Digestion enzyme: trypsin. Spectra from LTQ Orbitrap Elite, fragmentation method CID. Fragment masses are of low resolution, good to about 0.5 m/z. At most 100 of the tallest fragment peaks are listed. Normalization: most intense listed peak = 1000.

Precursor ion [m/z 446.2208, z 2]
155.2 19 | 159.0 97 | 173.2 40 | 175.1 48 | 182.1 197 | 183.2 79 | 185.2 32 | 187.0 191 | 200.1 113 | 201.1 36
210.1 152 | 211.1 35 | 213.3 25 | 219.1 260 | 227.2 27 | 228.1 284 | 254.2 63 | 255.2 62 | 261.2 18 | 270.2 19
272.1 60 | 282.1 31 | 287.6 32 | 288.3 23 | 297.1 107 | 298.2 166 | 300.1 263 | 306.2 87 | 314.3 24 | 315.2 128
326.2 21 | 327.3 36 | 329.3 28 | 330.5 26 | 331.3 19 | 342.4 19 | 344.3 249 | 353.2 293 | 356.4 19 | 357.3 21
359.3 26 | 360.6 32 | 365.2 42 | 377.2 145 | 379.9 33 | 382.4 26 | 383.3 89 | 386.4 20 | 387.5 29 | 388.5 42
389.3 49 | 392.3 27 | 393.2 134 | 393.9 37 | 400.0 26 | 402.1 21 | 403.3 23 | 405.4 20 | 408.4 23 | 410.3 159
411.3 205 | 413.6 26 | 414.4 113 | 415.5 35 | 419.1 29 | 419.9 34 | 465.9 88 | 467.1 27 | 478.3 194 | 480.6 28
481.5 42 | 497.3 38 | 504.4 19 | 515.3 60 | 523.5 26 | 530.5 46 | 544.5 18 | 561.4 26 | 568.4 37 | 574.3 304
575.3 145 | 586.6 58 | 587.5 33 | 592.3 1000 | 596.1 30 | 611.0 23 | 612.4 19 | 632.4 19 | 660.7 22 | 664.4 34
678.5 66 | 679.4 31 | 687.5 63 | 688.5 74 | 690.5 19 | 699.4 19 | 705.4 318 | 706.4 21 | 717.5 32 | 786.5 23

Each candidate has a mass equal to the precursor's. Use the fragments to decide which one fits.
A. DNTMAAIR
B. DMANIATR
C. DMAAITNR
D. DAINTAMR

D

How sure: very high, 99%
Fragment ions: y1 +R 175.1; y2 +M 306.2; y3 +A 377.2; y4 +T 478.3; y5 +N 592.3; y6 +I 705.4; y6++ 353.2; b2 +DA 187.0; b3 +I 300.1; b4 +N 414.4; b5 +T 515.3; b7 +AM 717.5; b3-H2O 282.1; b5-H2O 497.3; b6-H2O 568.4; a2 159.0; a3 272.1; b4 iso1 415.5; y6 iso1 706.4